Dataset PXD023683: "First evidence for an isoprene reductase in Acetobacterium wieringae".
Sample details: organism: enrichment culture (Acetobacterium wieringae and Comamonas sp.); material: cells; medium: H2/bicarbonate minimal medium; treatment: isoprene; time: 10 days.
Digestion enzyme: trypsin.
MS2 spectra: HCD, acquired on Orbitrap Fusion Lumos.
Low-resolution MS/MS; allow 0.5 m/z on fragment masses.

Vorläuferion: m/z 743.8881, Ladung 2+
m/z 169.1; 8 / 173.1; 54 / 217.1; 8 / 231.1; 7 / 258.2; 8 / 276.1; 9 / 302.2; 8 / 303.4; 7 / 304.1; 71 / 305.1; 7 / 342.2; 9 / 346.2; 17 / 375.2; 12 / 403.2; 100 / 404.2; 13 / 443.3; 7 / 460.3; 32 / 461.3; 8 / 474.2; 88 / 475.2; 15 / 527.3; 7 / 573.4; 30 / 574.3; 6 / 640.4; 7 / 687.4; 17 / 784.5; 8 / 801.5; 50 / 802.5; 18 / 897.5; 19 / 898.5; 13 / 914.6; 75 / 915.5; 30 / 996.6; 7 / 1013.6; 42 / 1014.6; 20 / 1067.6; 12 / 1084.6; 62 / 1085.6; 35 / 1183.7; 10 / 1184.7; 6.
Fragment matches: 346.2 (y3 +AQK), 460.3 (y4 +N), 687.4 (y6 +NI), 801.5 (y7 +N), 914.6 (y8 +L), 1013.6 (y9 +V), 1084.6 (y10 +A), 1183.7 (y11 +V), 173.1 (b1 +[+43.0058]-E), 304.1 (b2 +M), 403.2 (b3 +V), 474.2 (b4 +A), 258.2 (y2-NH3), 443.3 (y4-NH3), 784.5 (y7-NH3), 996.6 (y9-NH3), 1067.6 (y10-NH3), 276.1 (a2), 375.2 (a3), 573.4 (y5 or b5), 897.5 (b8-NH3 or y8-NH3), 404.2 (b3 M+1), 461.3 (y4 M+1), 475.2 (b4 M+1), 802.5 (y7 M+1), 915.5 (y8 M+1), 1014.6 (y9 M+1), 1085.6 (y10 M+1)
Likeliest peptide: [+43.0058]-EMVAVLNNINAQK [probable, 90%]
Modified residues: carbamylation on the N-terminus | Molecular formula: C62H107N19O21S | Precursor error: +0.5 ppm | Matched intensity: 90% | Cleavages seen: 9 of 12 | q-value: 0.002 | Measured neutral mass: 1485.762 Da | Order taken from the database: N8-I9, A11-K13